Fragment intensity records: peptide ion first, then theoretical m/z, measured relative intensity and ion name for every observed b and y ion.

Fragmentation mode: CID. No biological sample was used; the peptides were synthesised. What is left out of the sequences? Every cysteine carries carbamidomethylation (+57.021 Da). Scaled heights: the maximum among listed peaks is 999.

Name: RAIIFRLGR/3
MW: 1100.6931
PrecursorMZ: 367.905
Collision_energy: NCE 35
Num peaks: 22
114.576 22 b2++
171.118 44 b3++
173.116 33 y3++
175.119 100 y1
227.660 33 b4++
228.146 44 b2
232.140 166 y2
251.166 67 y4++
301.195 33 b5++
324.701 144 y5++
341.230 377 b3
345.224 533 y3
379.245 178 b6++
381.243 55 y6++
435.787 189 b7++
437.785 389 y7++
454.314 422 b4
464.298 322 b8++
473.303 999 y8++
501.326 22 y4
601.382 78 b5
648.394 22 y5

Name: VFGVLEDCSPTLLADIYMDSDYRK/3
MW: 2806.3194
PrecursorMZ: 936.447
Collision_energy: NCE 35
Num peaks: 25
304.166 50 b3
403.234 50 b4
466.277 30 y3
516.318 50 b5
645.361 30 b6
668.336 40 y5
688.811 20 y11++
745.353 20 y12++
760.388 30 b7
783.363 20 y6
900.945 140 y15++
914.404 30 y7
920.418 30 b8
944.461 30 y16++
1007.450 10 b9
1024.477 290 y17++
1077.467 30 y8
1081.990 529 y18++
1146.512 779 y19++
1190.551 30 y9
1203.054 999 y20++
1205.551 10 b11
1281.099 240 y22++
1305.578 10 y10
1376.615 20 y11

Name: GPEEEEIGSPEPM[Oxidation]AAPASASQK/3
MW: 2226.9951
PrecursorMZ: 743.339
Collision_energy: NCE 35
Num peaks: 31
260.640 20 y5++
284.124 40 b3
296.158 30 y6++
344.685 30 y7++
362.203 10 y3
380.203 20 y8++
413.167 90 b4
415.722 10 y9++
489.240 60 y10++
520.273 10 y5
537.766 529 y11++
542.209 160 b5
591.310 10 y6
602.287 10 y12++
650.814 210 y13++
671.252 150 b6
688.362 340 y7
694.330 190 y14++
722.840 999 y15++
759.400 50 y8
779.383 300 y16++
784.336 460 b7
830.437 50 y9
841.357 90 b8
843.904 40 y17++
908.425 150 y18++
928.389 250 b9
972.946 20 y19++
977.472 20 y10
1074.525 40 y11
1154.485 210 b11

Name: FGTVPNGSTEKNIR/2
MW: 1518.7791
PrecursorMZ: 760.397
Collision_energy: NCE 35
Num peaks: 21
288.203 140 y2
306.145 70 b3
402.246 30 y3
405.213 20 b4
452.746 10 y8++
509.767 20 y9++
530.341 70 y4
558.294 759 y10++
559.777 10 b11++
607.828 110 y11++
658.352 30 y12++
659.383 30 y5
686.863 40 y13++
847.463 40 y7
904.485 80 y8
990.453 20 b10
1018.528 50 y9
1115.580 999 y10
1118.548 10 b11
1214.649 10 y11
1345.675 20 b13

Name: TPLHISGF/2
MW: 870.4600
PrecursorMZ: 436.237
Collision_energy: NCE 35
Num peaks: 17
166.086 879 y1
199.108 110 b2
223.108 649 y2
310.140 340 y3
312.192 90 b3
325.187 80 b6++
337.187 50 y6++
353.698 290 b7++
385.713 999 y7++
423.224 200 y4
449.251 180 b4
560.283 140 y5
562.335 569 b5
649.367 639 b6
673.367 390 y6
706.388 579 b7
770.420 160 y7

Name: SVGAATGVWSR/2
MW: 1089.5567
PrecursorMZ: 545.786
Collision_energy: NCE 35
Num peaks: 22
175.119 280 y1
187.108 130 b2
244.129 90 b3
262.151 190 y2
302.664 40 y5++
315.166 200 b4
353.188 40 y6++
386.203 280 b5
388.706 100 y7++
424.225 50 y8++
448.230 599 y3
452.735 220 y9++
487.251 350 b6
502.270 60 y10++
604.320 969 y5
643.341 270 b8
705.368 999 y6
776.405 719 y7
829.420 120 b9
847.442 110 y8
904.464 509 y9
916.452 60 b10

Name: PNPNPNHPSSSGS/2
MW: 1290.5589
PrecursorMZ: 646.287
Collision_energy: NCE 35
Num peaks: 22
212.103 230 b2
309.156 30 b3
337.135 20 y4
423.199 90 b4
424.167 20 y5
478.223 20 b9++
520.251 30 b5
521.220 669 y6
521.739 110 b10++
540.739 689 y11++
565.255 40 b11++
593.765 300 b12++
597.760 100 y12++
634.294 100 b6
658.279 30 y7
771.353 559 b7
772.322 220 y8
868.406 20 b8
869.375 460 y9
983.418 40 y10
1080.470 999 y11
1194.513 20 y12

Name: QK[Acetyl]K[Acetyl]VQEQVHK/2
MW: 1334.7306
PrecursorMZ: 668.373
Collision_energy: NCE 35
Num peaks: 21
284.172 320 y2
299.171 260 b2
383.240 160 y3
384.704 20 y6++
469.277 230 b3
477.256 30 b7++
511.299 380 y4
519.291 350 y8++
568.345 170 b4
595.320 699 b9++
604.343 450 y9++
640.341 629 y5
696.404 60 b5
768.400 999 y6
825.446 120 b6
867.468 849 y7
953.505 70 b7
1037.574 689 y8
1052.573 260 b8
1189.632 180 b9
1207.679 60 y9

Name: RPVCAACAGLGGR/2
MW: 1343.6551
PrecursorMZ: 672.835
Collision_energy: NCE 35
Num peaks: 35
232.140 30 y2
254.161 40 b2
265.656 30 y6++
289.162 30 y3
328.171 10 b6++
345.671 20 y7++
353.230 30 b3
381.190 90 y8++
402.246 50 y4
408.186 40 b7++
443.705 70 b8++
459.267 100 y5
472.215 130 b9++
496.724 50 y10++
513.260 90 b4
528.758 120 b10++
530.305 140 y6
546.258 40 y11++
557.268 120 b11++
584.297 60 b5
585.779 60 b12++
594.784 200 y12++
655.334 999 b6
690.335 100 y7
761.372 140 y8
815.365 360 b7
832.409 160 y9
886.402 190 b8
943.424 250 b9
992.440 250 y10
1056.508 370 b10
1091.508 120 y11
1113.529 120 b11
1170.551 230 b12
1188.561 769 y12

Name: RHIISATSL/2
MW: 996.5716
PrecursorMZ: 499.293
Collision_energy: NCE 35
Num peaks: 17
219.134 589 y2
294.167 107 b2
304.187 18 b5++
320.182 250 y3
339.706 196 b6++
390.230 518 b7++
391.219 71 y4
407.251 428 b3
433.746 820 b8++
478.251 535 y5
520.335 999 b4
591.335 214 y6
607.367 250 b5
678.405 589 b6
704.419 89 y7
779.452 981 b7
866.484 161 b8